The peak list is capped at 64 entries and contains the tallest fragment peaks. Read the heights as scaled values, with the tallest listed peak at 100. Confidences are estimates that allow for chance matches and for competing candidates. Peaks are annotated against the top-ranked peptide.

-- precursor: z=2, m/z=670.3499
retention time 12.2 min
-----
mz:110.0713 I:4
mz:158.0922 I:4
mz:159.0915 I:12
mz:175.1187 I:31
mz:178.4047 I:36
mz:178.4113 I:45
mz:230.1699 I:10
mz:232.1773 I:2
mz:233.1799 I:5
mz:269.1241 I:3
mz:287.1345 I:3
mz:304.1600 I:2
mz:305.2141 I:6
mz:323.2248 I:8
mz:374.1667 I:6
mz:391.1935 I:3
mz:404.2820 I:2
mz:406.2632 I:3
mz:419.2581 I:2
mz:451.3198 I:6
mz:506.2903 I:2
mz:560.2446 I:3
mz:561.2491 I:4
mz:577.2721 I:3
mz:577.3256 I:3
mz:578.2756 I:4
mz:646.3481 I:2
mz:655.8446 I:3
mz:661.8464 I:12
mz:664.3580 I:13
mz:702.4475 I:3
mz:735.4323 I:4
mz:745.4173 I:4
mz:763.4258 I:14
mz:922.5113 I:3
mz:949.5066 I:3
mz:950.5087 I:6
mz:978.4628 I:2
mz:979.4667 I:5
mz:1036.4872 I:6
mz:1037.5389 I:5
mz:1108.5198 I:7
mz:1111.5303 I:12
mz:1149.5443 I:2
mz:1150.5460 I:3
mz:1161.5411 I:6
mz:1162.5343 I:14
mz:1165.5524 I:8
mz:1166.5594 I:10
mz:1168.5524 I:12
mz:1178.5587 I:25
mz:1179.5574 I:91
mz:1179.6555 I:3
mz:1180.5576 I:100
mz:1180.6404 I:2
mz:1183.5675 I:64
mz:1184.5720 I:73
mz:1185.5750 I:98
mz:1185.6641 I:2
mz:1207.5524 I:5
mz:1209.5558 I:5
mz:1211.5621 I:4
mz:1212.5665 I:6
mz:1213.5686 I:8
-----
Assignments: y1 +R = 175.12, y2 +E = 304.16, y3 +S = 391.19, y4 +W = 577.27, y9 = 978.46, b2 +(tmtpro)-GG = 419.26, b3 +S = 506.29, b4 +A = 577.33, b5 +S = 664.36, b6 +V = 763.43, b7 +W = 949.51, y1-NH3 = 158.09, y2-NH3 = 287.13, y3-NH3 = 374.17, y4-NH3 = 560.24, b5-H2O = 646.35, b6-H2O = 745.42, a6 = 735.43, W immonium = 159.09, tag ion = 305.21
Interpretation: (tmtpro)-GGSASVWSER - 90%
Mods: a TMTpro tag on the N-terminus
Chemical formula: C51[13C]7H91N15[15N]2O19
Theoretical neutral mass: 1338.6853 Da
Error: -0.0 ppm
Explained intensity: 14%
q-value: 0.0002
Taxon: Homo sapiens

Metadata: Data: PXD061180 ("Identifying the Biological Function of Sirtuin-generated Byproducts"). The analysed material came from Homo sapiens. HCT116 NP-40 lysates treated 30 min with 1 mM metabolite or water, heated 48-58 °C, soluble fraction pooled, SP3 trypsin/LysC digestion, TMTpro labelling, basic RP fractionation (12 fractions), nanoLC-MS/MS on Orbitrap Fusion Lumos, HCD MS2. The sample: strain: HCT116; material: cell lysate; extract: soluble fraction after 48-58 °C heat gradient; multiplexed treatments: water control, O-acetyl-ADP-ribose, ADP-ribose, nicotinamide, NAD, AMP (1 mM each). The protease used was trypsin. Fragmentation: HCD; instrument: Orbitrap Fusion Lumos.